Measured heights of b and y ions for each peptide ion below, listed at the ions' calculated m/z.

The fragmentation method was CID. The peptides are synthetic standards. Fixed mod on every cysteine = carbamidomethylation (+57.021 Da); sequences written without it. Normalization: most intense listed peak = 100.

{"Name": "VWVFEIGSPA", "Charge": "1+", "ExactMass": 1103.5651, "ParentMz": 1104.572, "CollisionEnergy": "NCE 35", "peakList": [[444.2453, 3, "y5"], [573.2878, 3, "y6"], [661.3344, 8, "b5"], [720.3563, 5, "y7"], [774.4185, 35, "b6"], [819.4247, 10, "y8"], [831.4399, 14, "b7"], [918.4720, 100, "b8"], [1015.5247, 6, "b9"]]}

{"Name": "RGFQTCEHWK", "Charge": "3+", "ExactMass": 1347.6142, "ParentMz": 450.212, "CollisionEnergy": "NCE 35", "peakList": [[147.1128, 12, "y1"], [167.0997, 5, "y2^2"], [181.1028, 12, "b3^2"], [214.1299, 8, "b2"], [235.6292, 20, "y3^2"], [245.1321, 20, "b4^2"], [295.6559, 38, "b5^2"], [300.1505, 5, "y4^2"], [333.1921, 100, "y2"], [361.1983, 35, "b3"], [375.6712, 8, "b6^2"], [380.1658, 25, "y5^2"], [430.6896, 75, "y6^2"], [440.1925, 18, "b7^2"], [470.2510, 30, "y3"], [489.2568, 67, "b4"], [494.7189, 35, "y7^2"], [508.7220, 73, "b8^2"], [568.2531, 5, "y8^2"], [590.3045, 38, "b5"], [596.7639, 8, "y9^2"], [599.2936, 55, "y4"], [601.7617, 58, "b9^2"], [750.3351, 8, "b6"], [759.3243, 50, "y5"], [860.3719, 22, "y6"], [879.3777, 18, "b7"], [1016.4366, 5, "b8"]]}

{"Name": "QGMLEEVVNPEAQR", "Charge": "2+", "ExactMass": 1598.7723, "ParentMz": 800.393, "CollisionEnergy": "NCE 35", "peakList": [[303.1775, 2, "y2"], [317.1278, 6, "b3"], [374.2146, 9, "y3"], [430.2119, 3, "b4"], [503.2572, 3, "y4"], [559.2545, 5, "b5"], [585.7911, 4, "y10^2"], [600.3100, 80, "y5"], [688.2971, 5, "b6"], [707.8534, 1, "y12^2"], [714.3529, 100, "y6"], [736.3641, 2, "y13^2"], [787.3655, 15, "b7"], [813.4213, 58, "y7"], [886.4339, 33, "b8"], [912.4897, 22, "y8"], [1000.4768, 25, "b9"], [1041.5323, 27, "y9"], [1170.5750, 23, "y10"], [1226.5721, 4, "b11"], [1283.6591, 9, "y11"], [1297.6093, 2, "b12"], [1425.6678, 4, "b13"]]}

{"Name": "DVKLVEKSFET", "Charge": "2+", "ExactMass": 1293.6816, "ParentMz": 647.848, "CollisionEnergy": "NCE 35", "peakList": [[215.1026, 3, "b2"], [249.1081, 4, "y2"], [342.7000, 2, "b6^2"], [343.1976, 8, "b3"], [396.1765, 2, "y3"], [450.2635, 2, "b8^2"], [456.2816, 42, "b4"], [483.2086, 2, "y4"], [523.7977, 4, "b9^2"], [540.8004, 100, "y9^2"], [555.3501, 30, "b5"], [588.3190, 46, "b10^2"], [590.3346, 74, "y10^2"], [611.3035, 22, "y5"], [684.3926, 21, "b6"], [740.3461, 44, "y6"], [812.4876, 15, "b7"], [839.4146, 78, "y7"], [899.5197, 7, "b8"], [952.4986, 67, "y8"], [1046.5880, 14, "b9"], [1080.5935, 7, "y9"], [1175.6306, 6, "b10"]]}

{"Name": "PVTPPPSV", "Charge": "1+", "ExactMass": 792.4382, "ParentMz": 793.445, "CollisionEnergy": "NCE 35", "peakList": [[302.1711, 4, "y3"], [399.2238, 18, "y4"], [496.2766, 100, "y5"], [597.3243, 10, "y6"], [676.3665, 4, "b7"]]}

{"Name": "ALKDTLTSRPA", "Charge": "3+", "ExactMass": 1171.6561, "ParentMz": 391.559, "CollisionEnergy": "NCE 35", "peakList": [[157.1153, 13, "b3^2"], [185.1284, 11, "b2"], [187.1077, 4, "y2"], [215.6241, 4, "y4^2"], [266.1479, 62, "y5^2"], [313.2234, 20, "b3"], [321.6947, 49, "b6^2"], [322.6899, 24, "y6^2"], [343.2088, 9, "y3"], [372.2185, 42, "b7^2"], [373.2138, 15, "y7^2"], [428.2504, 11, "b4"], [430.2408, 45, "y4"], [430.7273, 13, "y8^2"], [493.7851, 7, "b9^2"], [494.7747, 49, "y9^2"], [529.2980, 15, "b5"], [531.2885, 100, "y5"], [542.3115, 9, "b10^2"], [551.3168, 2, "y10^2"], [642.3821, 31, "b6"]]}

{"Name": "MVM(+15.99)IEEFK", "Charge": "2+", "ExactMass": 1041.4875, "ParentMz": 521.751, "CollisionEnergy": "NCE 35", "peakList": [[231.1162, 19, "b2"], [294.1812, 16, "y2"], [378.1516, 21, "b3"], [406.6966, 10, "y6^2"], [423.2238, 7, "y3"], [456.2308, 13, "y7^2"], [491.2356, 7, "b4"], [552.2664, 13, "y4"], [620.2783, 5, "b5"], [665.3505, 33, "y5"], [749.3208, 12, "b6"], [812.3859, 100, "y6"], [896.3892, 5, "b7"], [911.4543, 12, "y7"]]}